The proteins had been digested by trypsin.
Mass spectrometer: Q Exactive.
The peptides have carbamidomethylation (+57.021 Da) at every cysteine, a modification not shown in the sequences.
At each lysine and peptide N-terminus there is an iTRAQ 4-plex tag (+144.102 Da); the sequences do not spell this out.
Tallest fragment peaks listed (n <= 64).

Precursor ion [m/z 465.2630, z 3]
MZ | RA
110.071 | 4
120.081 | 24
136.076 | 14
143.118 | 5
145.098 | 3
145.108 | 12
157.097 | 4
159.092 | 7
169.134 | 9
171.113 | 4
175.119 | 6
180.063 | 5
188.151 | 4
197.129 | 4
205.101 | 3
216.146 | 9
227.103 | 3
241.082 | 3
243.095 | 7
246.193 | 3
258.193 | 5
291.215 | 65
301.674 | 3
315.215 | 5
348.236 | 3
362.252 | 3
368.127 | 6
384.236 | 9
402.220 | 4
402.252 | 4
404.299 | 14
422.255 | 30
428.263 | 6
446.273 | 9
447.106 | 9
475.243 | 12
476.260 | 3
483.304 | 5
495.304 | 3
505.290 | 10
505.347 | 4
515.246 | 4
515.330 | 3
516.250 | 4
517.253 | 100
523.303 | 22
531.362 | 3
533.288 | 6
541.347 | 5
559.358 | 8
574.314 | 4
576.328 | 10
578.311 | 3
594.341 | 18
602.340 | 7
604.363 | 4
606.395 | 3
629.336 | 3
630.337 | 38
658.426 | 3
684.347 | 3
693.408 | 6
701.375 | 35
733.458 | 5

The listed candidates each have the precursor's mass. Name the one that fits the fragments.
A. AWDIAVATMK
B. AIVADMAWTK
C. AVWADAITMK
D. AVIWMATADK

A. A count of matched b and y ions gives 9 for A, 3 for B, 5 for C and 3 for D.

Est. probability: 99%
Ion assignments: 143.118 AV-CO internal; 145.108 intact tag; 159.092 immonium W; 171.113 AV internal; 188.151 a1+; 216.146 b1+; 291.215 y1+; 422.255 y2+; 505.290 y3-H2O+; 517.253 b3+; 523.303 y3+; 576.328 y4-H2O+; 594.341 y4+; 602.340 a4+; 630.337 b4+; 693.408 y5+; 701.375 b5+